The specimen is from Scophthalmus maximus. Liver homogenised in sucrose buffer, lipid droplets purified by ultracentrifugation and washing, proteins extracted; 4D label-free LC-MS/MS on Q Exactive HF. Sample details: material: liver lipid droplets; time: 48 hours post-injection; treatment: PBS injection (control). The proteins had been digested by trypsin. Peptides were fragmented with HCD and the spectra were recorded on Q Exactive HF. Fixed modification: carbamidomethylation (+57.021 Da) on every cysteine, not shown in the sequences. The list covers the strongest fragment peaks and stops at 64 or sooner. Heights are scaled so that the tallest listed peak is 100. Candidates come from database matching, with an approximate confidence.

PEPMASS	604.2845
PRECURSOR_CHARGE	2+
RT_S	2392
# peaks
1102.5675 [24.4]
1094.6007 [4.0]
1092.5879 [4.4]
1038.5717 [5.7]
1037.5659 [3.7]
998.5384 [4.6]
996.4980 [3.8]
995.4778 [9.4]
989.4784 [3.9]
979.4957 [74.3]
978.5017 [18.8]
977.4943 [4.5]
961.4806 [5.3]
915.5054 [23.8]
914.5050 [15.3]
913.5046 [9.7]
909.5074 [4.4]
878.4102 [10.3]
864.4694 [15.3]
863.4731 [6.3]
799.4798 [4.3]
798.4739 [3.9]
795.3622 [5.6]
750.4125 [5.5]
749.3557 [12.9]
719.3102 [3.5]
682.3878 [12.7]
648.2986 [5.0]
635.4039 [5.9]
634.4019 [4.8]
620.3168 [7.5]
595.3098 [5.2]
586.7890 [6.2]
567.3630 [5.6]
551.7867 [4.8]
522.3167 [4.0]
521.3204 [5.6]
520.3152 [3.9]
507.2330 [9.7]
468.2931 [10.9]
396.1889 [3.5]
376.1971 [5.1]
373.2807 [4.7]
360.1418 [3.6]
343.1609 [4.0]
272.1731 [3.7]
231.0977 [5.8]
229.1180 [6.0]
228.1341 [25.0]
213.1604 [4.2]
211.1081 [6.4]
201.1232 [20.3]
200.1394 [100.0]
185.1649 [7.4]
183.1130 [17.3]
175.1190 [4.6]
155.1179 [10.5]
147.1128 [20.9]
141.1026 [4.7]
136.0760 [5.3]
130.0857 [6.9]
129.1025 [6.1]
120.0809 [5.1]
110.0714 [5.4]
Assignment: DITEEIMSGGR
P(correct): 90%
Formula: C48H82N14O20S | Calculated mass: 1206.5551 Da | Mass error: -0.5 ppm | Matched intensity: 12% | Bonds covered: 7 of 10 | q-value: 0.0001 | Precursor neutral mass: 1206.554 Da | Order not shown by the fragments: D1-I2, S8-G10
Fragment ions: 175.1190 y1, 201.1232 a2, 211.1081 b2-H2O, 229.1180 b2, 376.1971 y4, 507.2330 y5, 620.3168 y6, 749.3557 y7, 878.4102 y8
Further peaks fit a co-eluting peptide: LGGANLDVPVPR, 2+, precursor 604.34. Ions: 228.1341 b3, 272.1731 y2, 468.2931 y4, 567.3630 y5, 682.3878 y6, 1037.5659 y10, 1094.6007 y11